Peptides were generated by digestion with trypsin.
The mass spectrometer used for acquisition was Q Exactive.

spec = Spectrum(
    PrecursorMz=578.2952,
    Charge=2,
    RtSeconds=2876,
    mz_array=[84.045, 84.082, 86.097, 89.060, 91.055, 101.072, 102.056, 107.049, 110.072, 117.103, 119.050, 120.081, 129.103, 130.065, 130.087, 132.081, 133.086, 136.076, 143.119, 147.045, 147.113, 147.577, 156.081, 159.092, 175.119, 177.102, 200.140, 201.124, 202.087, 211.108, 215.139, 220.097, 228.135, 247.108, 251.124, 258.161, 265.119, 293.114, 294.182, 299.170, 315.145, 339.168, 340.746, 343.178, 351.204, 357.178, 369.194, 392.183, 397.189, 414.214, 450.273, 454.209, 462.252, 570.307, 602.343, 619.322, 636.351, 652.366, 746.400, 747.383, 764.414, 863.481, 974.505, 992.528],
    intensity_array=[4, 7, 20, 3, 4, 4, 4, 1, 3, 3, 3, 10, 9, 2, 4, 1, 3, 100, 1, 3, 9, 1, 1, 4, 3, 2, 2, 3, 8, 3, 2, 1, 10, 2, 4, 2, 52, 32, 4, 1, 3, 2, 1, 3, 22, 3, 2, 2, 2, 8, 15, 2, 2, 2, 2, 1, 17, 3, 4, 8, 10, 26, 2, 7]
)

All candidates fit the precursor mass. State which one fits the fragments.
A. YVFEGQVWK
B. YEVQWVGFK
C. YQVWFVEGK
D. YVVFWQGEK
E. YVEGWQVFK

The answer is B. The number of matched b and y ions is 2 for A, 10 for B, 2 for C, 2 for D and 5 for E.

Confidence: 0.99
Matched peaks:
| m/z | ion |
|---|---|
| 84.045 | immonium E-H2O |
| 84.082 | immonium K-NH3 |
| 101.072 | immonium Q |
| 102.056 | immonium E |
| 120.081 | immonium F |
| 129.103 | y1-H2O |
| 130.087 | y1-NH3 |
| 136.076 | immonium Y |
| 147.113 | y1 |
| 159.092 | immonium W |
| 200.140 | internal VQ-CO |
| 228.135 | internal VQ |
| 265.119 | a2 |
| 293.114 | b2 |
| 294.182 | y2 |
| 315.145 | internal QW |
| 339.168 | internal EVQ-H2O |
| 343.178 | internal WVG |
| 351.204 | y3 |
| 357.178 | internal EVQ |
| 392.183 | b3 |
| 414.214 | internal VQW |
| 450.273 | y4 |
| 619.322 | y5-NH3 |
| 636.351 | y5 |
| 747.383 | y6-NH3 |
| 764.414 | y6 |
| 863.481 | y7 |
| 974.505 | y8-H2O |
| 992.528 | y8 |